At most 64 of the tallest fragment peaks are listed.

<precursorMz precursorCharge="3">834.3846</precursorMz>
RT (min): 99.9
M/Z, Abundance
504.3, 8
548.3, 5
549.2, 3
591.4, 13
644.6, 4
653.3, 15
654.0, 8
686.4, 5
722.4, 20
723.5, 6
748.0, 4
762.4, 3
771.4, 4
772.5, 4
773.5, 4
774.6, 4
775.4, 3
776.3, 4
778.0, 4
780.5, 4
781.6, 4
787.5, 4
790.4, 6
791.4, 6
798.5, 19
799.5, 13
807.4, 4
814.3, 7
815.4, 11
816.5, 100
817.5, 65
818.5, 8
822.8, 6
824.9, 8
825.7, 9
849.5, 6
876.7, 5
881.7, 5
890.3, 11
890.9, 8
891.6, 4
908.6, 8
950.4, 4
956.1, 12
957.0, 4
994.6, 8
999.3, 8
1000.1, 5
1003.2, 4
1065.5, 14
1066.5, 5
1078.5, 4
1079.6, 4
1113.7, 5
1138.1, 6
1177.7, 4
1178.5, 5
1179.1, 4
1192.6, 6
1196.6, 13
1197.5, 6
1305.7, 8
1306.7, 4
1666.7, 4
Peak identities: 504.3: y4+; 591.4: y5+; 653.3: b13++; 686.4: b7+; 722.4: y6+; 723.5: y6+ isotope; 748.0: y13++; 798.5: y14++; 824.9: b16-H2O++; 849.5: b8+; 890.3: b17++; 908.6: y16++; 950.4: y8+; 956.1: b18++; 994.6: y18++; 1065.5: y9+; 1066.5: y9+ isotope; 1078.5: b11+; 1079.6: b11+ isotope; 1113.7: b21++; 1138.1: y21++; 1192.6: b12+; 1196.6: y10+; 1197.5: y10+ isotope; 1305.7: b13+; 1306.7: b13+ isotope; 1666.7: b16+
Interpretation: LIDTAGDYGTANIMDDIMSDLEK 0.99
Monoisotopic mass: 2500.1349 Da
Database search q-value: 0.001
Source protein: Neutrophil activating protein A (NapA) (napA, O51633)
Organism: Borreliella burgdorferi
Measured neutral mass: 2500.132 Da

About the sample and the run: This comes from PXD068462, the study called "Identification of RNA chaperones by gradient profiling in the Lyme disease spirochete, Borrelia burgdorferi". Source organism: Borreliella burgdorferi. Recorded for this sample: run type: fraction series; strain: B31-5A4; material: cell lysate; medium: BSK-II medium; extract: glycerol gradient 10-40% fraction; fraction: fraction 5. enzyme=trypsin. Acquired on LTQ Orbitrap Velos with CID. The fragment scans are low resolution (about ±0.5 m/z).